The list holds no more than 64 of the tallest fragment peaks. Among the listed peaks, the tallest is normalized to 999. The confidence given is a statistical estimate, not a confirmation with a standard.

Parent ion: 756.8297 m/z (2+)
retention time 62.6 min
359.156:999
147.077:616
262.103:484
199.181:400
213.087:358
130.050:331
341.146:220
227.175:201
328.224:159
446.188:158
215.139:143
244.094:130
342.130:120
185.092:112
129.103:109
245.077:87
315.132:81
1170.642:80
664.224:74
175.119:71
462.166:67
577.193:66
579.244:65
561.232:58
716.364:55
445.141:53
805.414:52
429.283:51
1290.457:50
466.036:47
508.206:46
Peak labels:
147.08: y1
262.10: y2
359.16: y3
446.19: y4
227.18: b2
328.22: b3
805.41: b7
130.05: y1-17
244.09: y2-18
245.08: y2-17
341.15: y3-18
342.13: y3-17
716.36: b6-18
199.18: a2
185.09: int(SP)
213.09: int(PD)
215.14: int(IT)
315.13: int(NEA)
462.17: int(NEAM[Oxidation])
508.21: int(TYNE)
Possible identities:
  IITYNEAM[Oxidation]DSPDQ	confident, 99%
Modifications: oxidation on M8
Precursor mass error: -0.1 ppm
Cleavages seen: 7 of 12
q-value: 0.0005
Protein: FMR1-interacting protein NUFIP2 (NUFIP2, Q7Z417)
Residues: 683-695
Taxon: Homo sapiens
Order not fixed by the main ion series: Y4-A7, M8-D9

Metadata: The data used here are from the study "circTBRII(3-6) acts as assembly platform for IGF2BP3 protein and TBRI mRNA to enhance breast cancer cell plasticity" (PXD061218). Taxonomy: Homo sapiens. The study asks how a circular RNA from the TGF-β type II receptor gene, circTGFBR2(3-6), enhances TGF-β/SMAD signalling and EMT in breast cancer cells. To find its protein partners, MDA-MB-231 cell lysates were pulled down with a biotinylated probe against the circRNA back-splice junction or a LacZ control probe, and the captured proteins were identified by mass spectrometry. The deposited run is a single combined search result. Sample conditions: strain: MDA-MB-231; material: cell lysate; extract: RNA pull-down with biotinylated antisense probe, on-bead tryptic digest. Proteins were subjected to digestion with trypsin. Mass spectrometer Orbitrap Exploris 480, fragmentation HCD.